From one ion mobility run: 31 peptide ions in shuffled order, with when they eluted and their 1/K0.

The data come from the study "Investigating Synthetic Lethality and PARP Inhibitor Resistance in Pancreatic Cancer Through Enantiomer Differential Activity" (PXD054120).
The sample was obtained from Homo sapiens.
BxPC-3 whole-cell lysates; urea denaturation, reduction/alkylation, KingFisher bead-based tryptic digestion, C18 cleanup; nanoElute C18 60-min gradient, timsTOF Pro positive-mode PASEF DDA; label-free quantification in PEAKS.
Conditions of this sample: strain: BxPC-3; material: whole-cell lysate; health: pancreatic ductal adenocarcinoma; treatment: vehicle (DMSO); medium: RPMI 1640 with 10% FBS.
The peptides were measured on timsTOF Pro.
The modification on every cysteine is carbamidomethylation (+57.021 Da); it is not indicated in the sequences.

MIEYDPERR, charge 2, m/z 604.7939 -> 1/K0 0.925, RT 19.9 min
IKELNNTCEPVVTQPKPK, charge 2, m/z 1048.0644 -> 1/K0 1.179, RT 20.2 min
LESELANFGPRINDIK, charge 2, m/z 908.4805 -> 1/K0 1.172, RT 38.0 min
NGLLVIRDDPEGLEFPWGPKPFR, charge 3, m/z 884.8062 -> 1/K0 1.092, RT 48.9 min
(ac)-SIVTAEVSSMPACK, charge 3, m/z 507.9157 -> 1/K0 0.828, RT 41.7 min
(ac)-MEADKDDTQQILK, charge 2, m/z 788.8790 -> 1/K0 1.063, RT 30.0 min
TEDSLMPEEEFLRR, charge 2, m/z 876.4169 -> 1/K0 1.119, RT 34.3 min
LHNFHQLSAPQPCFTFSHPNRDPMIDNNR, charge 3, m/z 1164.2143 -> 1/K0 1.101, RT 31.7 min
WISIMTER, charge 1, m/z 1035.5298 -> 1/K0 1.152, RT 35.3 min
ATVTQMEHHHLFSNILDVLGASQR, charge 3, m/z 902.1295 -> 1/K0 1.035, RT 42.7 min
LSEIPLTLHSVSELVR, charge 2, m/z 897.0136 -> 1/K0 1.237, RT 44.9 min
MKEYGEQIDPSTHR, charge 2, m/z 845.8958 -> 1/K0 1.035, RT 17.6 min
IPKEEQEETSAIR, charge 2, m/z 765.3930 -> 1/K0 1.009, RT 17.8 min
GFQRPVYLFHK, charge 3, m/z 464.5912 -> 1/K0 0.789, RT 25.8 min
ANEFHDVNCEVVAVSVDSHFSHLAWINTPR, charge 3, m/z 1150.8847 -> 1/K0 1.264, RT 43.9 min
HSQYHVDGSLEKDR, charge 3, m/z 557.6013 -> 1/K0 0.850, RT 13.9 min
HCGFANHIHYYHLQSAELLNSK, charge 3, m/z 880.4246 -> 1/K0 1.014, RT 28.6 min
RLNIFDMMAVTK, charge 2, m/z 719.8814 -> 1/K0 1.009, RT 43.7 min
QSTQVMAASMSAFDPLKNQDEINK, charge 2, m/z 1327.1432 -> 1/K0 1.380, RT 40.5 min
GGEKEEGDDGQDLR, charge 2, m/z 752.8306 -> 1/K0 1.008, RT 12.5 min
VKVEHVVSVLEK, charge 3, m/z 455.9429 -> 1/K0 0.833, RT 23.5 min
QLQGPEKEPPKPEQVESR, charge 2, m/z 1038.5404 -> 1/K0 1.162, RT 18.1 min
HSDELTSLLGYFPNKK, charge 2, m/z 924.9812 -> 1/K0 1.208, RT 39.5 min
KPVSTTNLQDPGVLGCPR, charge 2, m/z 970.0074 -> 1/K0 1.135, RT 26.9 min
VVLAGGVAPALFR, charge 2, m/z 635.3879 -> 1/K0 1.015, RT 42.7 min
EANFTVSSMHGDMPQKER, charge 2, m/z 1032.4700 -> 1/K0 1.182, RT 22.9 min
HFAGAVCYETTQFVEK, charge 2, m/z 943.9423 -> 1/K0 1.129, RT 31.0 min
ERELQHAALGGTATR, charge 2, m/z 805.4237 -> 1/K0 1.037, RT 15.4 min
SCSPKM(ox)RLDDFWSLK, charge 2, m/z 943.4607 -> 1/K0 1.128, RT 36.0 min
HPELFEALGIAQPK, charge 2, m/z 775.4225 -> 1/K0 1.051, RT 39.6 min
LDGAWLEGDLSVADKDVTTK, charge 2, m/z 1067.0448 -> 1/K0 1.256, RT 42.1 min